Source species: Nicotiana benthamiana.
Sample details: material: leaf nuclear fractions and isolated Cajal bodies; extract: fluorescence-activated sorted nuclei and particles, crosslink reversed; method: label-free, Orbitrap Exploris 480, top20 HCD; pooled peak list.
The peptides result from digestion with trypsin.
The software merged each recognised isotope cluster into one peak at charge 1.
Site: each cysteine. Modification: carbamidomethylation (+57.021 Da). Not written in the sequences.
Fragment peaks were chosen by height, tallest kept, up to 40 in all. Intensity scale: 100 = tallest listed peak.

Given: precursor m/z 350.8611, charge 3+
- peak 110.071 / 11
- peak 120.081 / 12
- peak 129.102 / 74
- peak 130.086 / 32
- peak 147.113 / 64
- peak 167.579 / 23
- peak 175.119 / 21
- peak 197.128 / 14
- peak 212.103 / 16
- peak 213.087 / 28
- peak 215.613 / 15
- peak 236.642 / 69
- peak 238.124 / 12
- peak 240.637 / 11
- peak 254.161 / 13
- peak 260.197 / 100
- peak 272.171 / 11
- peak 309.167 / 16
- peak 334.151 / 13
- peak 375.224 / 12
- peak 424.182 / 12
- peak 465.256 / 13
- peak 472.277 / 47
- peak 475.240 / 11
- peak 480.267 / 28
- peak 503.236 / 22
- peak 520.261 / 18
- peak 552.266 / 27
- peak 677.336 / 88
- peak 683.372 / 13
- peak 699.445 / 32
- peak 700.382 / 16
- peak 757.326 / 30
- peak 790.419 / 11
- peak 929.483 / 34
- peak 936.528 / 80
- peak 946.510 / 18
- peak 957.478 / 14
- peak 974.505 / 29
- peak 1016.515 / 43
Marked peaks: 147.113 y1, 260.197 y2, 375.224 y3, 472.277 y4, 236.642 y4 2+, 683.372 y6, 936.528 y8, 212.103 b2, 465.256 b4, 129.102 y1-H2O, 130.086 y1-NH3, 424.182 int. PNPD, 677.336 int. PRPNPD
Proposed peptide: NPRPNPDIK (high)
Modifications: none; Elemental formula: C45H75N15O14; Backbone bonds with an ion: 8 of 8; Order taken from the database: none